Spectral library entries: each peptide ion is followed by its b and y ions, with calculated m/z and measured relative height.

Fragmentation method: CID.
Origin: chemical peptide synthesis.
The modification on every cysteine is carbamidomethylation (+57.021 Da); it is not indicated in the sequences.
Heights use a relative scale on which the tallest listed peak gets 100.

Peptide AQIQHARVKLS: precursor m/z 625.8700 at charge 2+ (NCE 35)
200.103	5	b2
313.187	3	b3
347.229	3	y3
403.225	3	b7(2+)
405.751	1	y7(2+)
441.246	1	b4
446.297	2	y4
452.759	7	b8(2+)
516.807	78	b9(2+)
526.322	16	y9(2+)
573.349	100	b10(2+)
578.305	9	b5
590.352	4	y10(2+)
602.398	12	y5
649.342	6	b6
673.436	11	y6
805.443	5	b7
810.494	17	y7
904.511	9	b8
938.553	9	y8
1032.606	2	b9
1051.637	5	y9

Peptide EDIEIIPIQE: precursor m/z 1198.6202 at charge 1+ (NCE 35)
358.161	1	b3
486.256	100	y4
487.203	7	b4
599.340	14	y5
600.288	12	b5
712.424	3	y6
713.372	31	b6
810.424	7	b7
841.467	2	y7
923.508	16	b8
954.551	2	y8
1051.567	22	b9

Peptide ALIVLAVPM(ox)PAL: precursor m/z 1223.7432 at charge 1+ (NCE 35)
397.281	1	b4
510.365	2	b5
544.280	100	y5
581.402	19	b6
643.348	9	y6
680.471	48	b7
714.385	5	y7
777.523	2	b8
827.470	3	y8
924.559	16	b9
926.538	2	y9
1021.611	1	b10
1092.649	13	b11

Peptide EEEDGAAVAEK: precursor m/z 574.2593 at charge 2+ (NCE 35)
259.092	5	b2
276.155	12	y2
347.193	86	y3
380.695	4	y8(2+)
388.135	1	b3
445.217	14	y9(2+)
446.261	42	y4
503.162	9	b4
509.738	23	y10(2+)
517.298	100	y5
560.183	3	b5
588.335	15	y6
631.221	24	b6
645.357	34	y7
702.258	4	b7
760.384	30	y8
801.326	5	b8
872.363	16	b9
889.426	18	y9
1001.406	5	b10
1018.469	3	y10

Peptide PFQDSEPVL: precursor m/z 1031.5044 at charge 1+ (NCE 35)
328.223	7	y3
373.187	39	b3
457.266	5	y4
488.214	83	b4
544.298	1	y5
575.246	15	b5
659.325	15	y6
704.289	100	b6
787.383	7	y7
801.341	9	b7
900.410	19	b8

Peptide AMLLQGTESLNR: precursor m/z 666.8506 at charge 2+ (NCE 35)
203.085	7	b2
289.162	10	y2
316.169	31	b3
402.246	8	y3
429.253	27	b4
452.728	4	y8(2+)
489.278	31	y4
509.270	13	y9(2+)
557.312	42	b5
565.812	35	y10(2+)
614.333	7	b6
618.321	16	y5
631.332	1	y11(2+)
715.381	5	b7
719.368	14	y6
776.390	100	y7
844.423	13	b8
904.448	70	y8
931.455	4	b9
1017.532	26	y9
1044.539	7	b10
1130.616	8	y10
1158.582	4	b11

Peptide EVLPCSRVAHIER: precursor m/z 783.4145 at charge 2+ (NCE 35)
229.118	2	b2
304.162	3	y2
342.202	1	b3
362.709	2	y6(2+)
417.246	5	y3
484.275	7	y8(2+)
554.305	12	y4
564.291	1	y9(2+)
575.295	7	b10(2+)
612.817	34	y10(2+)
625.342	17	y5
631.837	3	b11(2+)
669.359	10	y11(2+)
696.359	7	b12(2+)
718.893	100	y12(2+)
724.410	18	y6
842.419	7	b7
941.487	5	b8
967.543	2	y8
1012.524	13	b9
1149.583	9	b10
1224.627	4	y10
1262.667	9	b11
1391.710	48	b12

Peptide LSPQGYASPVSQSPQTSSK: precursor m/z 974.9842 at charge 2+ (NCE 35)
422.225	2	y4
483.256	2	b5
646.320	4	b6
647.336	12	y6
717.357	7	b7
734.368	13	y7
804.389	7	b8
862.427	2	y8
874.926	100	y17(2+)
918.442	2	y18(2+)
949.458	14	y9
1000.510	6	b10
1087.542	1	b11
1145.580	32	y11
1215.600	7	b12
1232.612	30	y12
1302.632	6	b13
1303.649	17	y13
1466.712	3	y14
1523.734	5	y15
1527.744	2	b15
1715.823	1	b17
1802.856	1	b18

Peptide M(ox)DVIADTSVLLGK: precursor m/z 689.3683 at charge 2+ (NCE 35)
204.134	3	y2
263.070	14	b2
317.218	5	y3
362.138	67	b3
430.302	8	y4
475.222	24	b4
529.371	4	y5
546.259	10	b5
616.403	6	y6
661.286	5	b6
717.451	9	y7
762.334	3	b7
832.477	28	y8
849.366	2	b8
903.515	97	y9
948.434	3	b9
1016.599	100	y10
1061.518	6	b10
1115.667	11	y11
1174.602	11	b11
1231.624	1	b12

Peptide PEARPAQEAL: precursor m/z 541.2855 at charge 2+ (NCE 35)
203.139	2	y2
227.103	4	b2
298.140	2	b3
375.698	6	b7(2+)
440.220	34	b8(2+)
454.241	10	b4
475.738	100	b9(2+)
622.331	3	b6
628.330	6	y6
750.389	8	b7
784.431	1	y7
855.468	6	y8
879.432	7	b8
950.469	3	b9
984.511	1	y9

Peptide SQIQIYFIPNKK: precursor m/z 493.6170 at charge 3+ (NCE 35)
216.098	25	b2
243.655	2	y4(2+)
300.197	1	y5(2+)
329.182	4	b3
373.732	2	y6(2+)
455.263	3	y7(2+)
457.241	1	b4
486.303	15	y4
511.805	5	y8(2+)
570.325	3	b5
575.835	16	y9(2+)
599.388	3	y5
632.377	100	y10(2+)
696.406	3	y11(2+)
733.388	2	b6
746.456	5	y6
880.456	3	b7
909.519	2	y7
1022.603	1	y8